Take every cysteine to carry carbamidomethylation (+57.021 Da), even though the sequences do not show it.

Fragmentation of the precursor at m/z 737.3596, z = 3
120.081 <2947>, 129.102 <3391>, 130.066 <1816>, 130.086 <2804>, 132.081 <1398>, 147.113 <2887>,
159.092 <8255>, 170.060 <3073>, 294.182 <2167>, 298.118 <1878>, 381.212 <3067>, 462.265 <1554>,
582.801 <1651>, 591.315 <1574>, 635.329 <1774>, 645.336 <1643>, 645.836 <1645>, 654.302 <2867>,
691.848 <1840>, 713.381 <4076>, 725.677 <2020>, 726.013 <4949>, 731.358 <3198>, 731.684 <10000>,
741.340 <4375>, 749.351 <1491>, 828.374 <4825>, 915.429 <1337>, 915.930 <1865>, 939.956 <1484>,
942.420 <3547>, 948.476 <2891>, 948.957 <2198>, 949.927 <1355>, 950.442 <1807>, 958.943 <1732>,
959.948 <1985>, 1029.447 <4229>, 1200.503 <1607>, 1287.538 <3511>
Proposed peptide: WQNRKPLSGNSNSSGSESFK (0.99)
Precursor mass error: +2.6 ppm
Precursor neutral mass: 2209.057 Da
Annotated peaks: immonium F at 120.081 | y1-H2O at 129.102 | y1-NH3 at 130.086 | y1 at 147.113 | immonium W at 159.092 | y2 at 294.182 | b2-NH3 at 298.118 | y3 at 381.212 | b7++ at 462.265 | b10-NH3++ at 582.801 | b10++ at 591.315 | y6 at 654.302 | b12++ at 691.848 | b5 at 713.381 | precursor-H2O+++ at 731.358 | precursor-NH3+++ at 731.684 | y7 at 741.340 | y15++ at 749.351 | y8 at 828.374 | b17++ at 915.429 | b17++ iso1 at 915.930 | y18-NH3++ at 939.956 | y9 at 942.420 | y18++ at 948.476 | b18-H2O++ at 949.927 | b18-NH3++ at 950.442 | b18++ at 958.943 | y10 at 1029.447 | y12 at 1200.503 | y13 at 1287.538

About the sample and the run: Biological source: Homo sapiens. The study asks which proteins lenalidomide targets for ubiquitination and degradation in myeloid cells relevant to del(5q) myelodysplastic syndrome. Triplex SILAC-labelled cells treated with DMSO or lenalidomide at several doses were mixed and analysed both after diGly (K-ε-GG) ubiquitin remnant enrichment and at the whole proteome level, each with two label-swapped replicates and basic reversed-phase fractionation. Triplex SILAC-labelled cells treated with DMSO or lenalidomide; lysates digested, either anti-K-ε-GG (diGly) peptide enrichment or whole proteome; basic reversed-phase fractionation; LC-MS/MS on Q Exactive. Sample conditions: extract: whole proteome; method: triplex SILAC (light/medium/heavy), basic reversed-phase fractionation, Q Exactive; silac mix: light DMSO, medium lenalidomide 1 uM, heavy lenalidomide 10 uM; fraction: 01. The digesting enzyme was trypsin. Tandem mass spectra were obtained by HCD.